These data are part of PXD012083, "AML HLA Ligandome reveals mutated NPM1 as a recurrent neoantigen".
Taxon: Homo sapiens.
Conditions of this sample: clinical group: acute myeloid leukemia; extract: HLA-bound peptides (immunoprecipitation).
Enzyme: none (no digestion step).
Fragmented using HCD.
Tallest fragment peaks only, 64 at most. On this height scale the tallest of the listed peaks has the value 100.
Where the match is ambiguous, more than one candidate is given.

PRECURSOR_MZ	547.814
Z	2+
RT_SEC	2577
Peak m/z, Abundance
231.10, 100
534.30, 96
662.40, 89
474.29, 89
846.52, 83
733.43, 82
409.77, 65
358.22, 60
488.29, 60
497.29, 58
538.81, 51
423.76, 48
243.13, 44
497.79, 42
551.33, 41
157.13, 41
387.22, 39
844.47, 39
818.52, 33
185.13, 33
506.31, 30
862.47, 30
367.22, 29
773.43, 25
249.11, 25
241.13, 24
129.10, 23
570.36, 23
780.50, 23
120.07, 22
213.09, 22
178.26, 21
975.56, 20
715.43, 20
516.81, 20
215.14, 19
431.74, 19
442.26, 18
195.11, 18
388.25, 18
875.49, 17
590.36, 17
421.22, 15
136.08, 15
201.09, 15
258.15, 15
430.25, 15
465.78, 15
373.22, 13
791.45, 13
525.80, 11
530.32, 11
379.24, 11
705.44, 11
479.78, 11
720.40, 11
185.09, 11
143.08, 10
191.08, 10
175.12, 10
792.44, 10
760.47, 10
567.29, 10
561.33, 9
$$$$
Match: TRYIKALET (confidence 99%)
Modified residues: none; Bond coverage: 8 of 8; Protein match: DNA repair protein RAD50 (RAD50, Q92878); Residues: 183-191; Species: Homo sapiens
Annotated peaks: y1 120.07, y2 249.11, y5 561.33, y8^2 497.29, b2 258.15, b3 421.22, b4 534.30, b5 662.40, b6 733.43, b6^2 367.22, b7 846.52, b7^2 423.76, b8 975.56, b8^2 488.29, y2-H2O 231.10, b2-NH3 241.13, b6-H2O 715.43, b6-H2O^2 358.22, a4 506.31, a6 705.44, a7 818.52, precursor-H2O^2 538.81, int(AL-CO) 157.13, int(AL) 185.13, int(LE-CO) 215.14, int(LE) 243.13, int(KALE) 442.26, Y immonium 136.08